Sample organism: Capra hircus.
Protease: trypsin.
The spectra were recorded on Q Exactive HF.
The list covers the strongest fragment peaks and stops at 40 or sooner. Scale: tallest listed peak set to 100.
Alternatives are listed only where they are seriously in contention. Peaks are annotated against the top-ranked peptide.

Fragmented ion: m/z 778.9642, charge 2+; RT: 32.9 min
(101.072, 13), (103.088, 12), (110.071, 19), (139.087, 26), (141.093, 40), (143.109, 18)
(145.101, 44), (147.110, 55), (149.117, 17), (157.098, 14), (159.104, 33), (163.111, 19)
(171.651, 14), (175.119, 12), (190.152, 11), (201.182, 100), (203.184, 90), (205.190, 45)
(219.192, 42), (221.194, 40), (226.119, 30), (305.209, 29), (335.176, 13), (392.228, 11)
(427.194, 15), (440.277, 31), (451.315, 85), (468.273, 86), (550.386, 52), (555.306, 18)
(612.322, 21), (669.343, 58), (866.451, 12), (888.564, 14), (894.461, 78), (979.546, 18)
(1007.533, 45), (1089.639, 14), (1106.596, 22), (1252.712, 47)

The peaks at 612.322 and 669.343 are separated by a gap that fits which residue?
The observed gap, 57.021, agrees with the residue mass of glycine (G), 57.021.

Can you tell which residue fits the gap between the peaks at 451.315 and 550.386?
The residue mass of valine (V) is 99.068, which matches the gap of 99.071.

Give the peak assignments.
451.32: y1 | 550.39: y2 | 888.56: y5 | 1089.64: y8 | 468.27: b1 | 555.31: b2 | 612.32: b3 | 669.34: b4 | 894.46: b6 | 1007.53: b7 | 1106.60: b8 | 440.28: a1 | 979.55: a7 | 305.21: tag ion

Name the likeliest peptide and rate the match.
(itraq8)-YSGGPQIVK(itraq8)
Conf.: high, 99%

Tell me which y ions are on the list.
y1, y2, y5 and y8.

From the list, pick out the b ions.
b1, b2, b3, b4, b6, b7 and b8.

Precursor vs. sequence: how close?
Theory gives m/z 778.9665; the error is then -2.9 ppm.